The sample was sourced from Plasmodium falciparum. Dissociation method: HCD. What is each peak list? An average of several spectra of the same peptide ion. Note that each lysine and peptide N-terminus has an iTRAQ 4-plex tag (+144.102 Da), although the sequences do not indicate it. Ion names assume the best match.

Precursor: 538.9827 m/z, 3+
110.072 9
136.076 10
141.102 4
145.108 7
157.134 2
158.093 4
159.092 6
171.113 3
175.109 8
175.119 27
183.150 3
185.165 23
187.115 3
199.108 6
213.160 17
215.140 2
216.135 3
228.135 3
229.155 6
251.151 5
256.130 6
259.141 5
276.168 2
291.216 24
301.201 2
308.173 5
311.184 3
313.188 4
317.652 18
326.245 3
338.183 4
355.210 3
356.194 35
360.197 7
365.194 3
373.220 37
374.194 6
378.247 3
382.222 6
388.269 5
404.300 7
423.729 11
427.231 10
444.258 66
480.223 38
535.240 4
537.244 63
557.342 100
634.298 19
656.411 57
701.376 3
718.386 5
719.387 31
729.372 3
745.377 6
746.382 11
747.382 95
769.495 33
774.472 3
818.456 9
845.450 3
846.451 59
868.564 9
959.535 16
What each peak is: 175.12 [y1 +R], 276.17 [y2 +T], 373.22 [y3 +P], 187.12 [y3^2], 444.26 [y4 +A], 557.34 [y5 +L], 656.41 [y6 +V], 769.50 [y7 +L], 868.56 [y8 +V], 308.17 [b1 +Y], 365.19 [b2 +G], 480.22 [b3 +D], 537.24 [b4 +G], 634.30 [b5 +P], 747.38 [b6 +I], 846.45 [b7 +V], 959.54 [b8 +L], 158.09 [y1-17], 259.14 [y2-17], 355.21 [y3-18], 356.19 [y3-17], 427.23 [y4-17], 729.37 [b6-18], 719.39 [a6], 818.46 [a7], 171.11 [internal PT-28], 185.17 [internal IV-28], 199.11 [internal PT], 213.16 [internal IV], 326.25 [internal IVL], 136.08 [imm Y], 145.11 [whole tag]
Putative peptide: YGDGPIVLVLAPTR (high, 99%)
PTMs: only the fixed ones; Calculated monoisotopic mass: 1613.9263 Da; Share of listed intensity explained: 81%; Bonds covered: 13 of 13; Stretches of unproven order: none